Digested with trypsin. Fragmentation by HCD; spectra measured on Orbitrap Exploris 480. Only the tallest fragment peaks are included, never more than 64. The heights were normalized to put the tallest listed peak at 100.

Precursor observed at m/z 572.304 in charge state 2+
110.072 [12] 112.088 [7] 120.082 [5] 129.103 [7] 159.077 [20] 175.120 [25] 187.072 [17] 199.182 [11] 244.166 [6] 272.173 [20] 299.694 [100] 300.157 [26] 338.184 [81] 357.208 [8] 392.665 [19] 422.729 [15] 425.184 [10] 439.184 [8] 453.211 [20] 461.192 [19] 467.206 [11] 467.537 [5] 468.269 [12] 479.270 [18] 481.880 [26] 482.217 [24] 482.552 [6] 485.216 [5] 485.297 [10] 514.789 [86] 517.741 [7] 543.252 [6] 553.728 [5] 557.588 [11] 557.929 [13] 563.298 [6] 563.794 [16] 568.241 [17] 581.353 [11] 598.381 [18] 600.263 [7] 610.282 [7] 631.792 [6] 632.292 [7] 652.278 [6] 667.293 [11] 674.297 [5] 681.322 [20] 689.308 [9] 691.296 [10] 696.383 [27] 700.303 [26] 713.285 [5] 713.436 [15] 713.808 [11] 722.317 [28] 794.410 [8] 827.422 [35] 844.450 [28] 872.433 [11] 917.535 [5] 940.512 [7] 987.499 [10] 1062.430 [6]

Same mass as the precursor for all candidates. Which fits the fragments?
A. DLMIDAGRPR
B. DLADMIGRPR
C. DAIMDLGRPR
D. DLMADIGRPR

C fits best.

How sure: firm, 99%
Explained peaks: y1 (175.120); y2 (272.173); y4 (485.297); y5 (598.381); y5(2+) (299.694); y6(2+) (357.208); y7 (844.450); y7(2+) (422.729); y8(2+) (479.270); y9(2+) (514.789); b2 (187.072); b3 (300.157); b8 (872.433); y4-NH3 (468.269); y5-NH3 (581.353); y6-NH3 (696.383); y7-NH3 (827.422); y8-NH3 (940.512); a2 (159.077); precursor-H2O(2+) (563.298); precursor-NH3(2+) (563.794); imm R-NH3 (112.088)